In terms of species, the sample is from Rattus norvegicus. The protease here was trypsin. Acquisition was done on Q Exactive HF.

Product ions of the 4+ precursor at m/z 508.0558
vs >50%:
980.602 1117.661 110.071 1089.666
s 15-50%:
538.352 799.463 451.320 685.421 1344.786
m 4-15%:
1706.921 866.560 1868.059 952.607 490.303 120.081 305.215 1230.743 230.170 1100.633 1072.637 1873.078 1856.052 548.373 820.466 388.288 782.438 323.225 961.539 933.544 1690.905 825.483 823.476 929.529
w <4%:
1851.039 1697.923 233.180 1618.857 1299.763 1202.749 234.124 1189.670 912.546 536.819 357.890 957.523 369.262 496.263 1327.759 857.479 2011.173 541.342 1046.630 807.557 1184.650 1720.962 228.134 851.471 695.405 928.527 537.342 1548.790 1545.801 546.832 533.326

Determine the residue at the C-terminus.
K (lysine).

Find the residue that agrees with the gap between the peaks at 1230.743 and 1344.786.
Observed 114.043, residue mass 114.043, matched to asparagine (N).

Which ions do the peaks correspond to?
y1 (451.320), y2 (538.352), y3 (685.421), y4 (799.463), y5 (912.546), b1^2 (369.262), b2 (866.560), b3 (980.602), b4 (1117.661), b5 (1230.743), b6 (1344.786), y4-NH3 (782.438), b4-NH3 (1100.633), b6-NH3 (1327.759), a3 (952.607), a4 (1089.666), a5 (1202.749), internal LN (228.134), imm. H (110.071), imm. F (120.081), tag ion (305.215)

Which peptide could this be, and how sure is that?
[+304.2071]-K[+304.2071]ENHLNFSK[+304.2071], confident

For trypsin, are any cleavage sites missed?
Missed cleavages: 1; C-terminal to K1.

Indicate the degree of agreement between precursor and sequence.
We calculate m/z 508.0557, so the error is +0.1 ppm.

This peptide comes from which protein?
Intersectin 2 (Itsn2, A0A8I6A8K6), residues 932 to 940 (shared; other genes: 1).